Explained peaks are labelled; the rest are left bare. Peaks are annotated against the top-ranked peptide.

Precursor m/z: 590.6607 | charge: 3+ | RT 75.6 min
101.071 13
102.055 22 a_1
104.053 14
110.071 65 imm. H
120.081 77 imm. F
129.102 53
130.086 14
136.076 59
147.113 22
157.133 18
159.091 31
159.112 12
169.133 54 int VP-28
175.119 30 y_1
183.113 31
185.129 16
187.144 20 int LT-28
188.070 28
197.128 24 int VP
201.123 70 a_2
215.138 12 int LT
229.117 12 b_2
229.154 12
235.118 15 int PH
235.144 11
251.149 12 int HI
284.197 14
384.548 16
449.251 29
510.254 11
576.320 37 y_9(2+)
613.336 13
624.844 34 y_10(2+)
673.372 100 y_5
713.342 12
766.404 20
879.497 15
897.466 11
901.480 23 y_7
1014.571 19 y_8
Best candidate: EVPVPPHIDIFHLTR [0.99]
Elemental formula: C83H128N22O21 | Error: -1.2 ppm | Matched intensity: 57% | Cleavages seen: 7 of 14 | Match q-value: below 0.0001 | Protein: ATP-binding cassette sub-family F member 2 (Dmel\CG9281, Q9VXR5) | Organism: Drosophila melanogaster | Measured neutral mass: 1768.960 Da

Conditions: The sample was prepared from Drosophila melanogaster. The protease here was trypsin. Acquired on Q Exactive with HCD.